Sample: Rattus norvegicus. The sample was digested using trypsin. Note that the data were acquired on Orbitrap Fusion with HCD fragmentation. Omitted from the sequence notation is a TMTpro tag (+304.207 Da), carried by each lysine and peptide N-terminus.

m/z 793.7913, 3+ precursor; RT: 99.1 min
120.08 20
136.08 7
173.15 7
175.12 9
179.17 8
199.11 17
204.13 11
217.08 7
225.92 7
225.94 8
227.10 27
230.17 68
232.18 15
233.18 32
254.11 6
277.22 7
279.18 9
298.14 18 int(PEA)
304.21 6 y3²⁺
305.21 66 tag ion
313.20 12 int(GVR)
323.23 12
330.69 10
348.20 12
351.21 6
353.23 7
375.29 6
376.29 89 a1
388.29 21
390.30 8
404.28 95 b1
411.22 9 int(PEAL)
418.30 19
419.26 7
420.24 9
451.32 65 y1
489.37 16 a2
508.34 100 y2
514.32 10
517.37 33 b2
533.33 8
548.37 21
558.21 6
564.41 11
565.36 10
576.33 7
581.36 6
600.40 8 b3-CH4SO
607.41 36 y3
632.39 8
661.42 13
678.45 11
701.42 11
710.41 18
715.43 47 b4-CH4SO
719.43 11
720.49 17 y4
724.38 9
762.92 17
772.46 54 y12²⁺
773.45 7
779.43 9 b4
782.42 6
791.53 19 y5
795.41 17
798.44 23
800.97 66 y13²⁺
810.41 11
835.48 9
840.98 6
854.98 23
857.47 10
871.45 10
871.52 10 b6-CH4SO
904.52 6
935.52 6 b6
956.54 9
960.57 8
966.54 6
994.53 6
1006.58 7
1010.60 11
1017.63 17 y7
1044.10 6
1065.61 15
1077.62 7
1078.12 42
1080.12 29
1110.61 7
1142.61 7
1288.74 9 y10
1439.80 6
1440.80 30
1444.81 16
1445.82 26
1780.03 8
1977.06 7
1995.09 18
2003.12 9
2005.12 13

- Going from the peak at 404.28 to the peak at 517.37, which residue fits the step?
  gap=113.09; residue=leucine or isoleucine (L/I); residue mass=113.08

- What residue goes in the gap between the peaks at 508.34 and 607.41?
  Here the gap is 99.07, a match for valine (V) with its residue mass of 99.07.

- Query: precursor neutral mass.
  Evaluating 3 × (m/z − 1.00728) gives 2378.352 Da.

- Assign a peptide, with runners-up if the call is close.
  1) VLM[Oxidation]DGVRPSSPEALVGK (firm)

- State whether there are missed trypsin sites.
  The peptide contains none.

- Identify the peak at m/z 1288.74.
  What appears at m/z 1288.74 is y10, namely the last 10 residues (PSSPEALVGK), charge 1+.

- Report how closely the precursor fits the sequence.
  The calculated m/z comes out at 793.7902, for an error of +1.3 ppm.